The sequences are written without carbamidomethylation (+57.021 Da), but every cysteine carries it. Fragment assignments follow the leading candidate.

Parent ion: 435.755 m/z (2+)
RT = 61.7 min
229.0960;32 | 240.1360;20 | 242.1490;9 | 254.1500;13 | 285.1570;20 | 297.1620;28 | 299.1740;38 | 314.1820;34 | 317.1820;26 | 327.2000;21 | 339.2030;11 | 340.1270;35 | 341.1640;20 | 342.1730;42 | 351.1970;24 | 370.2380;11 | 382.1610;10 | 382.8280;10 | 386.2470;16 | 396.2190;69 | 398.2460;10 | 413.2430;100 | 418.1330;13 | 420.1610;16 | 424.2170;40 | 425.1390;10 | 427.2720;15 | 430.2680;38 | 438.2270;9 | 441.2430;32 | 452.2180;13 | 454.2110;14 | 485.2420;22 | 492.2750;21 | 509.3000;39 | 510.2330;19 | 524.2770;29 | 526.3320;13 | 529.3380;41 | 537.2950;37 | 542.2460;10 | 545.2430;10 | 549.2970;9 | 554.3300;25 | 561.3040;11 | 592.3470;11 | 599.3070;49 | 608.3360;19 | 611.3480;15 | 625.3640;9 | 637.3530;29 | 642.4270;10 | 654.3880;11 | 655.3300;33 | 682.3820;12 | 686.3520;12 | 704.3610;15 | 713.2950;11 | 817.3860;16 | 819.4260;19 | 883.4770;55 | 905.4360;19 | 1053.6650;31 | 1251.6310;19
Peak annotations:
229.10 b3
285.16 internal GNI
299.17 y3-H2O
314.18 a4
317.18 y3
327.20 internal NIV
342.17 b4
413.24 y4-NH3
424.22 b5-NH3
430.27 y4
441.24 b5
526.33 a6
529.34 y5
537.30 b6-NH3
554.33 b6
642.43 y6
682.38 b7
Best match: GGNIVIQGL, 99%
Monoisotopic mass: 869.4971 Da
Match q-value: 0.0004
Measured neutral mass: 869.495 Da
Order taken from the database: G1-N3, G8-L9

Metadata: Enzyme used for proteolysis: trypsin. The instrument used was timsTOF Pro.